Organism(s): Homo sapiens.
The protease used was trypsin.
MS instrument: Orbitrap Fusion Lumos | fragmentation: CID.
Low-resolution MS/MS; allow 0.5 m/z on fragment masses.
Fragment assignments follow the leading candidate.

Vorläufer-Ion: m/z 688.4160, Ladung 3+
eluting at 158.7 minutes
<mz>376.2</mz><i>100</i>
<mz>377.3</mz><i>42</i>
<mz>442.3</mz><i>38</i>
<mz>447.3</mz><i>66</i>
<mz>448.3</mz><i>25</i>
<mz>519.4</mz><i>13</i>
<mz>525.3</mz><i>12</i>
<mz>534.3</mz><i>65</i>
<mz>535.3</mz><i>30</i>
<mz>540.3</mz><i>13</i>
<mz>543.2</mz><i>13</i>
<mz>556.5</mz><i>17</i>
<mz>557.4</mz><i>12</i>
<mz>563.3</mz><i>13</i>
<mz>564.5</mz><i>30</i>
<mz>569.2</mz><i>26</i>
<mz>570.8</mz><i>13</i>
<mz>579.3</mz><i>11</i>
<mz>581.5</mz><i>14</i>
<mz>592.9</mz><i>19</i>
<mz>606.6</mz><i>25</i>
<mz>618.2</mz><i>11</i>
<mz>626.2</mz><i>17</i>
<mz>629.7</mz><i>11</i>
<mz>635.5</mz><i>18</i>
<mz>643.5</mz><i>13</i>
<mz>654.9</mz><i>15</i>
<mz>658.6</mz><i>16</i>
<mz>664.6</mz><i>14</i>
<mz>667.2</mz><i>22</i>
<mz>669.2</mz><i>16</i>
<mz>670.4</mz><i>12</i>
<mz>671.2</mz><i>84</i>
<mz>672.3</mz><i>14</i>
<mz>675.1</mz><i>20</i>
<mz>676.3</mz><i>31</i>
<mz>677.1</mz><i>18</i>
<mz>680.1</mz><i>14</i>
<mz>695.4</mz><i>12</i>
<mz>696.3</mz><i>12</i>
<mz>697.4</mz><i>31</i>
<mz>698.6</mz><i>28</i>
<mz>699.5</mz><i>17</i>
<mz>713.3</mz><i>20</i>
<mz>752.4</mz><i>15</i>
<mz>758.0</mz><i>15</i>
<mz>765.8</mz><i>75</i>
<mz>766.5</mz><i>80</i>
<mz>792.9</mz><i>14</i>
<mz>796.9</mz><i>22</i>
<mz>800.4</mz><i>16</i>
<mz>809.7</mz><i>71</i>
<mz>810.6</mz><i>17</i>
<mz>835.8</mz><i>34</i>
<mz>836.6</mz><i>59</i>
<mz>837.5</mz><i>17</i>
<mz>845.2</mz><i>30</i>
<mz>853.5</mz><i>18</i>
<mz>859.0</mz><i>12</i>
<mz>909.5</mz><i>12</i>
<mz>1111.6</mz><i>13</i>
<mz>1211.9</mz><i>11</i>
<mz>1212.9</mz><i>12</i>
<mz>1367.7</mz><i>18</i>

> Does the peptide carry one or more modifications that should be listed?
Yes, the peptide is modified: a TMT 6/10/11-plex tag on K19.

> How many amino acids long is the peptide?
It has 19 residues.

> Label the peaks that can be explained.
376.2 y1; 447.3 y2; 534.3 y3; 697.4 y4; 853.5 y6; 569.2 y9²⁺; 676.3 y11²⁺; 543.2 b6; 713.3 b8; 1111.6 b12; 556.5 b12²⁺; 765.8 b16²⁺; 525.3 b6-H2O; 695.4 b8-H2O; 909.5 b10-H2O; 448.3 y2 M+1; 535.3 y3 M+1

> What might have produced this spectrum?
VTATVAGLTLLAVGVYSAK(+229.16) (prob. 99%)